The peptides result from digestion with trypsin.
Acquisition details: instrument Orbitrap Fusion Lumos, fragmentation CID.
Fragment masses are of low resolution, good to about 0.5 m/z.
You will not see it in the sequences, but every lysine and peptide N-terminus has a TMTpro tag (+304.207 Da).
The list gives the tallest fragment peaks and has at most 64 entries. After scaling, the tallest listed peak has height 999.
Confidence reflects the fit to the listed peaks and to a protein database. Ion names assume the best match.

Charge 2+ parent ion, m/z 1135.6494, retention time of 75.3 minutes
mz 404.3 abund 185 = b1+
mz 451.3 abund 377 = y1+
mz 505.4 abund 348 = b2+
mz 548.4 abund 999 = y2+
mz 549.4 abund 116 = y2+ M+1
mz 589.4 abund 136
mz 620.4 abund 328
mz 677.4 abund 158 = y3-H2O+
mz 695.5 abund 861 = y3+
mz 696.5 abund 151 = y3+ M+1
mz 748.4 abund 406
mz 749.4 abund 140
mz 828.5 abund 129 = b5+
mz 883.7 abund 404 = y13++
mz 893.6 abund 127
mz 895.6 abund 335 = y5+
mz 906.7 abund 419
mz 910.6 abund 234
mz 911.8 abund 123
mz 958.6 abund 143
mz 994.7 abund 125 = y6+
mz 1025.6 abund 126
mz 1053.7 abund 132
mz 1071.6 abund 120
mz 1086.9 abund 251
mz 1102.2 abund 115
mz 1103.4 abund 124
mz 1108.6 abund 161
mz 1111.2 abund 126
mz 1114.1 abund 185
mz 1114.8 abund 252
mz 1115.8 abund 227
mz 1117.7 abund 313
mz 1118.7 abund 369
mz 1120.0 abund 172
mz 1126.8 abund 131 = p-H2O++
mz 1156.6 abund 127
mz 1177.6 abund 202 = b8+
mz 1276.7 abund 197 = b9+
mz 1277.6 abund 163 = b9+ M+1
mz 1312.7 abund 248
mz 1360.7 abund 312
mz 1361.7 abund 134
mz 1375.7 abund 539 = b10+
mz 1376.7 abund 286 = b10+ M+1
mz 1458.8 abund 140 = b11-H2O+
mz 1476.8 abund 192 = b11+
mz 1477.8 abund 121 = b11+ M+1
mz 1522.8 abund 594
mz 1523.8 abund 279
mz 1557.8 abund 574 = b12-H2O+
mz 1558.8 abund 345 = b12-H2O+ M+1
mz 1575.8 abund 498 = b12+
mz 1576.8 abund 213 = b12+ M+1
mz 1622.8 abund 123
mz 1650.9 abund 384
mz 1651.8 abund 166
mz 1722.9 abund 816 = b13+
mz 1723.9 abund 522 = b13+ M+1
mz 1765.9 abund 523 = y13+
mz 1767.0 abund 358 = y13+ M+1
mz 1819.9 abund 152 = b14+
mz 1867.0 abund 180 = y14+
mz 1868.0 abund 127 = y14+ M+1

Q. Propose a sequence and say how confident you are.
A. VTPPEGYEVVTVFPK
Assignment confidence: very high, 99%
Other candidates: none in contention